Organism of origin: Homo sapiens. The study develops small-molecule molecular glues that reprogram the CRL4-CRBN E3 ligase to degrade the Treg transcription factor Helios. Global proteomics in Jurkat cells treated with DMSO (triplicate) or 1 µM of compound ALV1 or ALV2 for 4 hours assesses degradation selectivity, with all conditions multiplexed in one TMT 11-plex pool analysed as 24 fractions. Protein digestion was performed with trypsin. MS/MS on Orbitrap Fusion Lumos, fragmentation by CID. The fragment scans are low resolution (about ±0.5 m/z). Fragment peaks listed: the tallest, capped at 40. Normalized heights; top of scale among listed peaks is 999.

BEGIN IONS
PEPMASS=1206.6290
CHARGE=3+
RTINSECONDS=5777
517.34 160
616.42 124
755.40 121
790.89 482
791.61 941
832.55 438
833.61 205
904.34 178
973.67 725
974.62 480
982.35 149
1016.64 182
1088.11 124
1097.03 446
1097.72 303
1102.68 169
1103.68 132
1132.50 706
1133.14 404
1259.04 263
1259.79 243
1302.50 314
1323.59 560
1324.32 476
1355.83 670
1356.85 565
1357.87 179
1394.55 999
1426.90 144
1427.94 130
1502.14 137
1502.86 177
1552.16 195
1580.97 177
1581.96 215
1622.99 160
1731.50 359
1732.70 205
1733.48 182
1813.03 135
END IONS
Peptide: (tmt)-GTEVSEPSPPVRDPEGVTQAPGVEPSNGLEK(tmt)
Reliability: 0.90
PTMs: a TMT 6/10/11-plex tag on the N-terminus and a TMT 6/10/11-plex tag on K31; Formula: C150[13C]8H255N39[15N]2O55; Monoisotopic mass: 3616.8626 Da; Bonds covered: 11 of 30; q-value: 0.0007; Protein: RNA polymerase II subunit A C-terminal domain phosphatase (CTDP1, Q9Y5B0)
What each peak is: b3 = 517.34; b4 = 616.42; b13²⁺ = 790.89; b6 = 832.55; b6 M+1 = 833.61; b15²⁺ = 904.34; y7 = 973.67; y7 M+1 = 974.62; b17²⁺ = 982.35; b8 = 1016.64; b19²⁺ = 1097.03; y8 = 1102.68; y8 M+1 = 1103.68; b20²⁺ = 1132.50; b23²⁺ = 1259.04; b24²⁺ = 1323.59; y11 = 1355.83; y11 M+1 = 1356.85; y12 = 1426.90; y12 M+1 = 1427.94; y27²⁺ = 1502.14; b13 = 1580.97; b13 M+1 = 1581.96